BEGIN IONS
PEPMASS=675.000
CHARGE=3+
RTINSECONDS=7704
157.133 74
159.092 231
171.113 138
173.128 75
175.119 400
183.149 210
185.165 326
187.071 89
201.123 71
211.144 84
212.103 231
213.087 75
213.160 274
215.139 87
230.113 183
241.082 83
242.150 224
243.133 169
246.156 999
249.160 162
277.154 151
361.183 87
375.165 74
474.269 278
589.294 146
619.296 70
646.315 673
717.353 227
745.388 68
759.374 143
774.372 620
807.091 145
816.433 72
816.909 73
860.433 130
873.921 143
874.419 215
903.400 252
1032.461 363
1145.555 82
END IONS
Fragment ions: 171.113 (internal GL); 175.119 (y1); 187.071 (internal EG); 212.103 (b3-H2O); 215.139 (internal IE-CO); 230.113 (b3); 242.150 (internal AGL); 243.133 (internal IE); 246.156 (y2); 249.160 (internal YL-CO); 277.154 (internal YL); 361.183 (y3); 375.165 (b4-H2O); 474.269 (y4); 589.294 (y5); 619.296 (b6-H2O); 646.315 (y6); 717.353 (y7); 759.374 (y15^2+); 774.372 (y8); 860.433 (b9-H2O); 1032.461 (y10); 1145.555 (y11)
Peptide: GATYLMAGLIEEGAGDLDAR
Confidence: 0.99
Next best: -
Formula: C86H139N23O31S | Monoisotopic mass: 2021.9728 Da | Share of listed intensity explained: 70% | Bonds covered: 12 of 19 | Taxon: Ruegeria pomeroyi | Order not shown by the fragments: G1-T3, Y4-L5, M6-L9

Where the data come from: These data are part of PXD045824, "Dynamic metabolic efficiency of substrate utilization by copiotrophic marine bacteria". The study covers Alteromonas macleodii and Ruegeria pomeroyi DSS-3. Recorded for this sample: strain: DSS-3; material: cells; medium: acetate. Proteins were proteolysed with trypsin. The data come from Orbitrap Fusion.